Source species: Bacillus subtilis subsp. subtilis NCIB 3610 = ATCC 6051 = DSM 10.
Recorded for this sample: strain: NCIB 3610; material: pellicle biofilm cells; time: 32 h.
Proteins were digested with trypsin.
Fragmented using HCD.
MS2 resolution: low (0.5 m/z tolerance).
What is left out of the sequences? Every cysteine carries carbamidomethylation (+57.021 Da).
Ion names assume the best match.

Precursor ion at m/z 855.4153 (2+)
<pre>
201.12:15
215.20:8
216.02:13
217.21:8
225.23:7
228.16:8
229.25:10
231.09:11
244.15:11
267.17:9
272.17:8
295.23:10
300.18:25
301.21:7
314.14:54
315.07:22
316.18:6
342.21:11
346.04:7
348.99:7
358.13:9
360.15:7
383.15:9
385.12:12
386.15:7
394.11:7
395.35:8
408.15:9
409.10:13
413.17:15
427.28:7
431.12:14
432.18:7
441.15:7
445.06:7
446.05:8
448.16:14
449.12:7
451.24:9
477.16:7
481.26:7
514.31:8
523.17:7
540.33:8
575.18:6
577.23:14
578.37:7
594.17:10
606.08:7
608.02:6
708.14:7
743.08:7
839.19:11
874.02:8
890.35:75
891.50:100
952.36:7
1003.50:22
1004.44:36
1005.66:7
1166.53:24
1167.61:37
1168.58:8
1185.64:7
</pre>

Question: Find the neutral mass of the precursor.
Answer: 1708.816 Da, obtained as 2 × (m/z − 1.00728).

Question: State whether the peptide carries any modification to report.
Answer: Modifications to report: none.

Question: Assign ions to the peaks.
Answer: 448.16 -> y3 +SWR; 577.23 -> y4 +E; 890.35 -> y7 +PSE; 1003.50 -> y8 +L; 1166.53 -> y9 +Y; 314.14 -> b3 +IAE; 413.17 -> b4 +V; 1004.44 -> b9; 431.12 -> y3-NH3; 385.12 -> a4; 578.37 -> y4 iso1

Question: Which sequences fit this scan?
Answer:
1) IAEVMYLPSEESWR (99%)

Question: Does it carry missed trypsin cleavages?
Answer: Zero.